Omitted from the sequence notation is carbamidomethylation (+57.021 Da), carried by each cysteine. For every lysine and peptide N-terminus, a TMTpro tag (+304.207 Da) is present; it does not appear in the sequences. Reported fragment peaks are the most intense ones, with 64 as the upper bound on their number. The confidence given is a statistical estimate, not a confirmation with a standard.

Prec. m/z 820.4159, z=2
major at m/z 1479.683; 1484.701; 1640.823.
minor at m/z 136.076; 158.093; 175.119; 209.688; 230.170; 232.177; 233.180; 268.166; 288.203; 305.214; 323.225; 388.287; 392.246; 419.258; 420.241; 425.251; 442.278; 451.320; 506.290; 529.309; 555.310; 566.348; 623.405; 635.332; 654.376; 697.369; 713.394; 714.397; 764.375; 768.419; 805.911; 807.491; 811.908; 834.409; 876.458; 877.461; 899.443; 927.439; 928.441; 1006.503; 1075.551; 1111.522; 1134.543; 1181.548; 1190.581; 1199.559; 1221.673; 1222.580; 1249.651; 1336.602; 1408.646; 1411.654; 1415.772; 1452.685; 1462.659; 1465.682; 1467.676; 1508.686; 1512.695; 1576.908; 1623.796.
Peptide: NSEEYPSSPGLR
Est. probability: 0.99
PTMs: only the fixed ones
Formula: C64[13C]7H111N17[15N]2O25
Matched intensity: 18%
Bonds covered: 9 of 11
From protein: Vinexin (SORBS3, A0A9F2QC41)
Location: 188-199
Taxon: Python bivittatus
Measured neutral mass: 1638.817 Da
Peak labels: {"175.119": "y1 +R", "288.203": "y2 +L", "442.278": "y4 +PG", "529.309": "y5 +S", "713.394": "y7 +PS", "876.458": "y8 +Y", "1134.543": "y10 +EE", "419.258": "b1 +N", "506.290": "b2 +S", "635.332": "b3 +E", "764.375": "b4 +E", "927.439": "b5 +Y", "1111.522": "b7 +PS", "158.093": "y1-17", "425.251": "y4-17", "899.443": "a5", "811.908": "p-17^2+", "136.076": "Y immonium", "305.214": "whole tag"}

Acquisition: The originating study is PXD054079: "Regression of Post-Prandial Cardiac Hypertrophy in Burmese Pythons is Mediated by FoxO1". The biological material was derived from Python bivittatus. Experimental condition: material: heart ventricle tissue; mixed: pooled feeding timepoints (TMT multiplex). enzyme=trypsin. The mass spectrometer was Q Exactive HF-X. Peaks come from MaxQuant's processed lists, in which most multiply charged fragments are given as 1+.